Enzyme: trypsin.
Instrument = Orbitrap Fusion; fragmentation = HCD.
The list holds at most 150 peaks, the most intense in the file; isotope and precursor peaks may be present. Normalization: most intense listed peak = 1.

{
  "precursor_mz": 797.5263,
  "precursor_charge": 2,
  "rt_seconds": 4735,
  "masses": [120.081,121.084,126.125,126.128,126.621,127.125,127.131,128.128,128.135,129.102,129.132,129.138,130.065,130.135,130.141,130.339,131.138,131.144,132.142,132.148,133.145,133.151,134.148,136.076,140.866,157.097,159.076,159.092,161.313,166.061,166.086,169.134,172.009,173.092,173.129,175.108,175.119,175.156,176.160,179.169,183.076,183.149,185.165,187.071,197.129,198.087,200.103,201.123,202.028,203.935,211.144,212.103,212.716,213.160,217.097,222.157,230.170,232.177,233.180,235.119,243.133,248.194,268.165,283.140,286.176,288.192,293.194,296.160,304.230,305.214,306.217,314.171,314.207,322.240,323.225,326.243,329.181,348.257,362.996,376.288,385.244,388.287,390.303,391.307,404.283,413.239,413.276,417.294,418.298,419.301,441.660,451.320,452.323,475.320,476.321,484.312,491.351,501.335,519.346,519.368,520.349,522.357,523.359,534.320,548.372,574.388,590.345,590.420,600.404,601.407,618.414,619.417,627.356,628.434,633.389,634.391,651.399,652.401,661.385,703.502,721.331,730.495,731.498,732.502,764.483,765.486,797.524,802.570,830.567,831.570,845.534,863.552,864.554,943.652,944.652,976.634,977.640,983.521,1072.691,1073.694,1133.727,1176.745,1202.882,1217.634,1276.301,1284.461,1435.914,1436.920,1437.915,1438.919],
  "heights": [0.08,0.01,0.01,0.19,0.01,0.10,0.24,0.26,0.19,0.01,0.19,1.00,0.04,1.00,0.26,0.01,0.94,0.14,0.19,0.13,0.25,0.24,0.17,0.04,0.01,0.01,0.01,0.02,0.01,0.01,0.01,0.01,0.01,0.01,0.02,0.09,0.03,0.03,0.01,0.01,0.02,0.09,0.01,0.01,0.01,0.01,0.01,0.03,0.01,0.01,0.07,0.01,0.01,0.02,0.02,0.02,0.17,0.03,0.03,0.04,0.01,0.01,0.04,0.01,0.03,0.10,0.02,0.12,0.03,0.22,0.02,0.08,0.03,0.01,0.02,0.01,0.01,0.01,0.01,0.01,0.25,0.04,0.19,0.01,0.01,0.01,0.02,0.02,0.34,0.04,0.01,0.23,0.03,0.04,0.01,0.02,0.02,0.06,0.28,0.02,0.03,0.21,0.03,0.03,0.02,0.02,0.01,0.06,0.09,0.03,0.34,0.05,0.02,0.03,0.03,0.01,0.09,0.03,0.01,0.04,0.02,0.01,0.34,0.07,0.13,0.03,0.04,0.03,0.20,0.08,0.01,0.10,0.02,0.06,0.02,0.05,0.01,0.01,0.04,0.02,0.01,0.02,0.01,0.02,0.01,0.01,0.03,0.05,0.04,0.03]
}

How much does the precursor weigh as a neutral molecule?
Evaluating 2 × (m/z − 1.00728) gives 1593.038 Da.

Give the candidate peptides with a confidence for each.
[TMTpro]-LTVIVLEAK[TMTpro], probability 99%

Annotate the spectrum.
reporter ion at 130.135 | reporter ion at 129.138 | reporter ion at 131.138 | b4 at 731.498 | b1 at 418.298 | b3 at 618.414 | b2 at 519.346 | reporter ion at 130.141 | reporter ion at 128.128 | reporter ion at 133.145 | reporter ion at 133.151 | reporter ion at 127.131 | y1 at 451.320 | tag ion at 305.214 | y2 at 522.357 | b5 at 830.567 | a1 at 390.303 | reporter ion at 128.135 | reporter ion at 132.142 | reporter ion at 126.128 | reporter ion at 129.132 | reporter ion at 134.148 | reporter ion at 131.144 | y4 at 764.483 | reporter ion at 132.148 | internal-LEA-H2O at 296.160 | reporter ion at 127.125 | y5 at 863.552 | b3-H2O at 600.404 | y3 at 651.399 | internal-LEA at 314.171 | b5 iso1 at 831.570 | b4 iso1 at 732.502 | a3 at 590.420 | b6 at 943.652 | b2-H2O at 501.335 | b3 iso1 at 619.417 | y6 at 976.634 | precursor(2+) at 797.524 | b7 at 1072.691 | b1 iso1 at 419.301 | a4 at 703.502 | internal-TVI at 314.207 | y1 iso1 at 452.323 | y3 iso1 at 652.401 | y2 iso1 at 523.359 | internal-TV at 201.123 | y3-H2O at 633.389 | b3-H2O iso1 at 601.407 | b2 iso1 at 520.349 | a5 at 802.570 | y4 iso1 at 765.486 | a2 at 491.351 | y8 at 1176.745 | internal-VI at 213.160 | internal-TV-CO at 173.129 | b7 iso1 at 1073.694 | internal-TVIV at 413.276 | y5 iso1 at 864.554 | tag ion iso1 at 306.217 | b6 iso1 at 944.652 | internal-VLEA at 413.239 | y3-H2O iso1 at 634.391 | y6 iso1 at 977.640 | internal-LE at 243.133 | a1 iso1 at 391.307 | y5-H2O at 845.534 | internal-VI-CO at 185.165 | internal-IVL at 326.243 | reporter ion at 126.125

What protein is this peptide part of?
Synaptotagmin-5 (Syt5, P47861), residues 256 to 264.